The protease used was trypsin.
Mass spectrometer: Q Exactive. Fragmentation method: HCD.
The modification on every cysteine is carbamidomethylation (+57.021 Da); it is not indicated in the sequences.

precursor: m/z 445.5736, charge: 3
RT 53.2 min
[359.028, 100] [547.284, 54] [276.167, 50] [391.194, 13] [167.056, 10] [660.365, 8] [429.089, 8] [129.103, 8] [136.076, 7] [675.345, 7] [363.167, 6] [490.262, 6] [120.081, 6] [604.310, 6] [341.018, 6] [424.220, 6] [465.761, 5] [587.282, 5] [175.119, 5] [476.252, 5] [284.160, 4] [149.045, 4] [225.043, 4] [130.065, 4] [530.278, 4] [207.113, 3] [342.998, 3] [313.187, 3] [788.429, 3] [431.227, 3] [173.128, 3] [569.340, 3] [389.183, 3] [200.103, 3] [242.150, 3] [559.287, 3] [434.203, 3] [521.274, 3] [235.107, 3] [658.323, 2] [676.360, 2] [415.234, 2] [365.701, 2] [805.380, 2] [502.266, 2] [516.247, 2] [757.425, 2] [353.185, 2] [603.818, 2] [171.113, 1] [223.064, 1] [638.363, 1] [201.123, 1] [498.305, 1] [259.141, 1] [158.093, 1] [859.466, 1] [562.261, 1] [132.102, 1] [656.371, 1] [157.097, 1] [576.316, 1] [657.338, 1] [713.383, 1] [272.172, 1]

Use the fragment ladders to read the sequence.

With a charge of 3+, the precursor at m/z 445.5736 amounts to 1333.699 Da as a neutral molecule.

y series read C-terminus first; origin at water plus a proton (19.018):
y1 175.119: +156.101 = R
y2 276.167: +101.048 = T
y3 391.194: +115.027 = D
y4 490.262: +99.068 = V
y6 660.365: +170.103 = a gap, perhaps A + V, or G + L/I
y 859.466: +199.101 = a gap, perhaps A + Q
Difference between MH+ and the last y ion: 475.24 = an open gap

Reading from the N-terminal end, the b series starts at a proton (1.007):
b2 235.107: +234.100 = a gap, perhaps A + Y, or F + S, or H + P
b3 363.167: +128.060 = Q
b4 476.252: +113.085 = L/I
b5 547.284: +71.032 = A
b6 604.310: +57.026 = G
b7 675.345: +71.035 = A
b8 788.429: +113.084 = L/I

Joining the ladders at b 788.429 and y 490.262: 57.02 = G

These singly charged ions give only part of the sequence: <234.100>QLAGALGVDTR. Any L could be I.

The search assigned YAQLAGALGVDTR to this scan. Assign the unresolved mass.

234.100 Da is YA, whose residues add up to 234.100.
The peptide's calculated mass is 1333.699 Da.

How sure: almost certain
Marked peaks: 129.103 [internal-GV-CO] | 136.076 [imm(Y)] | 157.097 [internal-GV] | 158.093 [y1-NH3] | 171.113 [internal-LG] | 175.119 [y1] | 200.103 [internal-AQ] | 207.113 [a2] | 235.107 [b2] | 242.150 [internal-QL] | 259.141 [y2-NH3] | 276.167 [y2] | 313.187 [internal-AQL] | 363.167 [b3] | 391.194 [y3] | 476.252 [b4] | 490.262 [y4] | 547.284 [b5] | 576.316 [a6] | 587.282 [b6-NH3] | 604.310 [b6] | 657.338 [b7-H2O] | 658.323 [b7-NH3] | 660.365 [y6] | 675.345 [b7] | 788.429 [b8] | 859.466 [y9]